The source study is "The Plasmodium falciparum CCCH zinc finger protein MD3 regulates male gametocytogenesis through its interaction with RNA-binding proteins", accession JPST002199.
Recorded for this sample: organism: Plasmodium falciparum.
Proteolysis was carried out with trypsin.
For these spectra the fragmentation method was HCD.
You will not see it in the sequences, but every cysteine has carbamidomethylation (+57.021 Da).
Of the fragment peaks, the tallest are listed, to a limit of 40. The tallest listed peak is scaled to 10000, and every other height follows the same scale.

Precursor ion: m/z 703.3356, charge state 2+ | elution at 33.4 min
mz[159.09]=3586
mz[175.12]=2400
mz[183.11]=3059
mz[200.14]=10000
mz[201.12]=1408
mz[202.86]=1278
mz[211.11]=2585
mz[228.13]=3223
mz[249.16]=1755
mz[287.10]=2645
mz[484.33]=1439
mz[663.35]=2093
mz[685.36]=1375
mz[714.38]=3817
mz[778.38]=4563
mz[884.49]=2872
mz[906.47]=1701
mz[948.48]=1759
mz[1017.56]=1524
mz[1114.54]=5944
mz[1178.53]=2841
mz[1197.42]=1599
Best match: NLDDGIDDIM(ox)LR (0.90)
Mods: oxidation on M10 | Precursor mass error: +0.8 ppm | Intensity explained: 69% | Bonds covered: 5 of 11 | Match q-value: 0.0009 | Stretches of unproven order: N1-L2, G5-I6, D8-L11
Fragment ions:
mz[159.09]=3586 (unknown)
mz[175.12]=2400 (y1+)
mz[183.11]=3059 (unknown)
mz[200.14]=10000 (a2+)
mz[201.12]=1408 (unknown)
mz[202.86]=1278 (unknown)
mz[211.11]=2585 (b2-NH3+)
mz[228.13]=3223 (b2+)
mz[249.16]=1755 (unknown)
mz[287.10]=2645 (unknown)
mz[484.33]=1439 (y4-CH4SO+)
mz[663.35]=2093 (y5+)
mz[685.36]=1375 (unknown)
mz[714.38]=3817 (y6-CH4SO+)
mz[778.38]=4563 (y6+)
mz[884.49]=2872 (y8-CH4SO+)
mz[906.47]=1701 (unknown)
mz[948.48]=1759 (y8+)
mz[1017.56]=1524 (unknown)
mz[1114.54]=5944 (y10-CH4SO+)
mz[1178.53]=2841 (y10+)
mz[1197.42]=1599 (unknown)